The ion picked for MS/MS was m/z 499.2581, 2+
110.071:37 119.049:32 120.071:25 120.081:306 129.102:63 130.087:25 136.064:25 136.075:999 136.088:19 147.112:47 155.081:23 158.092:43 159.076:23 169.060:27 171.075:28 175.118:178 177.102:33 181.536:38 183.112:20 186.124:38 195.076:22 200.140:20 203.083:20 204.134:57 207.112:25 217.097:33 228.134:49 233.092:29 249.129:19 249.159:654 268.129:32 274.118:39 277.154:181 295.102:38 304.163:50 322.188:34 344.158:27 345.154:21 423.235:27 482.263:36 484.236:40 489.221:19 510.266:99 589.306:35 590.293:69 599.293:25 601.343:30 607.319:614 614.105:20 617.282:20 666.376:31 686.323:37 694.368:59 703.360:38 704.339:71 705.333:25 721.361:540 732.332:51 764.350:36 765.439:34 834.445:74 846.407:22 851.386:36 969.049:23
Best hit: YLNPSTFR (confident)
Modifications: none
Error: -1.2 ppm
Intensity explained: 74%
Bonds covered: 7 of 7
Precursor neutral mass: 996.502 Da
Peaks accounted for:
110.071 37 ?
119.049 32 ?
120.071 25 ?
120.081 306 imm(F)
129.102 63 ?
130.087 25 ?
136.064 25 ?
136.075 999 imm(Y)
136.088 19 ?
147.112 47 ?
155.081 23 ?
158.092 43 y1-NH3+
159.076 23 ?
169.060 27 ?
171.075 28 ?
175.118 178 y1+
177.102 33 ?
181.536 38 ?
183.112 20 ?
186.124 38 ?
195.076 22 ?
200.140 20 int LN-CO
203.083 20 ?
204.134 57 ?
207.112 25 ?
217.097 33 ?
228.134 49 int LN
233.092 29 ?
249.129 19 ?
249.159 654 a2+
268.129 32 ?
274.118 39 ?
277.154 181 b2+
295.102 38 ?
304.163 50 y5++
322.188 34 y2+
344.158 27 ?
345.154 21 ?
423.235 27 y3+
482.263 36 ?
484.236 40 ?
489.221 19 ?
510.266 99 y4+
589.306 35 y5-H2O+
590.293 69 y5-NH3+
599.293 25 ?
601.343 30 ?
607.319 614 y5+
614.105 20 ?
617.282 20 ?
666.376 31 ?
686.323 37 ?
694.368 59 ?
703.360 38 ?
704.339 71 y6-NH3+
705.333 25 ?
721.361 540 y6+
732.332 51 ?
764.350 36 ?
765.439 34 ?
834.445 74 y7+
846.407 22 ?
851.386 36 ?
969.049 23 ?

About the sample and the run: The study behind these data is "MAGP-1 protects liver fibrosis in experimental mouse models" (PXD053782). Sample: Mus musculus. Sample conditions: material: liver extracellular matrix scaffold; genotype: wild type (Mfap2+/+ littermate); treatment: carbon tetrachloride (CCl4) injection; time: 8 weeks of CCl4; extract: decellularized insoluble matrix, in-solution digest. The proteins were cleaved with trypsin. The mass spectrometer used was LTQ Orbitrap Elite, with HCD as the fragmentation method.